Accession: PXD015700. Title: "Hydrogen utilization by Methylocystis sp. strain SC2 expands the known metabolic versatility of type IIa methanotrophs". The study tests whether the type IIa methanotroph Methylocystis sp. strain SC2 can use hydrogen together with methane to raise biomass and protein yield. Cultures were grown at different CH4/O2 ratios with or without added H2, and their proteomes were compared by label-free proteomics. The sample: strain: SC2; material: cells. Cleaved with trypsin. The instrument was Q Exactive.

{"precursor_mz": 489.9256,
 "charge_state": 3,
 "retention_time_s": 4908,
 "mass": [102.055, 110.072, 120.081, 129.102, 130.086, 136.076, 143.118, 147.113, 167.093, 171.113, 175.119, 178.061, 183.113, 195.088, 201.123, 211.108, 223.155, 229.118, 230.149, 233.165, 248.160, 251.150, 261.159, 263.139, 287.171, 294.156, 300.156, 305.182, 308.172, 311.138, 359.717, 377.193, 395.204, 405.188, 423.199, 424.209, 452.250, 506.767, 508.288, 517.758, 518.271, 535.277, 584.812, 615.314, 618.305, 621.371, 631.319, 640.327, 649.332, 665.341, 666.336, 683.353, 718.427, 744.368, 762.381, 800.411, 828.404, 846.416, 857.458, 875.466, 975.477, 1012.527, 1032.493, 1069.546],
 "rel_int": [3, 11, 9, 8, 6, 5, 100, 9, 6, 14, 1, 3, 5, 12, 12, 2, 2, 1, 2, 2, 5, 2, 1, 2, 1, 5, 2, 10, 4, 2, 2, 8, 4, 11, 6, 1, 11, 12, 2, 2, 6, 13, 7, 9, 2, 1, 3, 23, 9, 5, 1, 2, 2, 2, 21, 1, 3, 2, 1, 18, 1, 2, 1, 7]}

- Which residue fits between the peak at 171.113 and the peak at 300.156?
  The spacing comes out at 129.043. That corresponds to glutamate (E), residue mass 129.043.

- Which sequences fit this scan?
  GIEVGHIFYFGTK, firm

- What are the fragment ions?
    102.055 immonium E
  110.072 immonium H
  120.081 immonium F
  129.102 y1-H2O
  130.086 y1-NH3
  136.076 immonium Y
  143.118 a2
  147.113 y1
  167.093 internal-GH-CO
  171.113 b2
  195.088 internal-GH
  201.123 internal-EV-CO
  211.108 internal-EV-H2O
  223.155 internal-HI-CO
  229.118 internal-EV
  230.149 y2-H2O
  233.165 internal-IF-CO
  248.160 y2
  251.150 internal-HI
  261.159 internal-IF
  287.171 y3-H2O
  294.156 internal-VGH
  300.156 b3
  305.182 y3
  308.172 internal-GHI
  311.138 internal-FY
  423.199 internal-EVGH
  452.250 y4
  506.767 y8^2+
  535.277 y9^2+
  584.812 y10^2+
  615.314 y5
  640.327 y11-H2O^2+
  649.332 y11^2+
  744.368 y6-H2O
  762.381 y6
  857.458 y7-H2O
  875.466 y7
  1012.527 y8
  1069.546 y9

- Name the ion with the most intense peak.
  m/z 143.118: a2, the first 2 residues (GI), charge 1+, minus CO.

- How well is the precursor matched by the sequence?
  Calculation gives m/z 489.9259, hence an error of -0.6 ppm.

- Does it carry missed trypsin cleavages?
  No missed cleavages.